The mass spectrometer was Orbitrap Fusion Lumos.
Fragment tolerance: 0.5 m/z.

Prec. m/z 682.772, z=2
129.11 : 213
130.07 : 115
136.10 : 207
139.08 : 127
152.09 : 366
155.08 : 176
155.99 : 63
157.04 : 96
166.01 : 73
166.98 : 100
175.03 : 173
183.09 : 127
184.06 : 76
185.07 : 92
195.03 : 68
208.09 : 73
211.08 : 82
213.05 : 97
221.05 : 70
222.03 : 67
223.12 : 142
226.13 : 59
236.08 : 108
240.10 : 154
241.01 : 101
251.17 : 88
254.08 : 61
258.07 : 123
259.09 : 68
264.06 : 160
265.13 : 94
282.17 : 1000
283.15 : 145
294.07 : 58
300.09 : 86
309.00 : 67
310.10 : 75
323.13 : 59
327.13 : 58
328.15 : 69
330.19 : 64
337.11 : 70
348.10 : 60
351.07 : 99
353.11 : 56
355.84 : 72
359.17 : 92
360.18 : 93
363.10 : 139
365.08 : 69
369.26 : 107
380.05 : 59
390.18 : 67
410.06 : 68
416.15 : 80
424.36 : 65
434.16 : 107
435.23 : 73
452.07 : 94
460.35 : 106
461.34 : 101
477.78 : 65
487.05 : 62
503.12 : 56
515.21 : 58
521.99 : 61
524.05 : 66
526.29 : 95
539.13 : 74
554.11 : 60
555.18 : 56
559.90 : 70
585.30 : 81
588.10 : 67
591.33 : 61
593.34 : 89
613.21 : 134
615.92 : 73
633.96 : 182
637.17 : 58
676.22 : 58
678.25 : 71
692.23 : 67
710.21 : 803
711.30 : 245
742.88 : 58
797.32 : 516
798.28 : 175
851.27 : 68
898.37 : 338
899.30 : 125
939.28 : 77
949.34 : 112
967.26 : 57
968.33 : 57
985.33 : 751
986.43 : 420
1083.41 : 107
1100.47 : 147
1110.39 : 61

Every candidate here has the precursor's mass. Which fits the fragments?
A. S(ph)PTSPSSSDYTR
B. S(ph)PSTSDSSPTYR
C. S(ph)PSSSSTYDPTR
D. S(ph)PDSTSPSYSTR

The answer is D, S(ph)PDSTSPSYSTR. Matched b and y ions stand at 6 for A, 5 for B, 5 for C and 12 for D.

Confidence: confident
Peaks accounted for: 175.03 [y1], 363.10 [y3], 526.29 [y4], 613.21 [y5], 710.21 [y6], 797.32 [y7], 898.37 [y8], 985.33 [y9], 1100.47 [y10], 380.05 [b3], 157.04 [y1-H2O], 258.07 [y2-H2O], 692.23 [y6-H2O], 1083.41 [y10-NH3], 166.98 [b2-H3PO4], 282.17 [b3-H3PO4], 637.17 [b6-H2O], 633.96 [precursor-H3PO4++], 136.10 [Y immonium], 711.30 [y6 13C], 798.28 [y7 13C], 899.30 [y8 13C], 986.43 [y9 13C]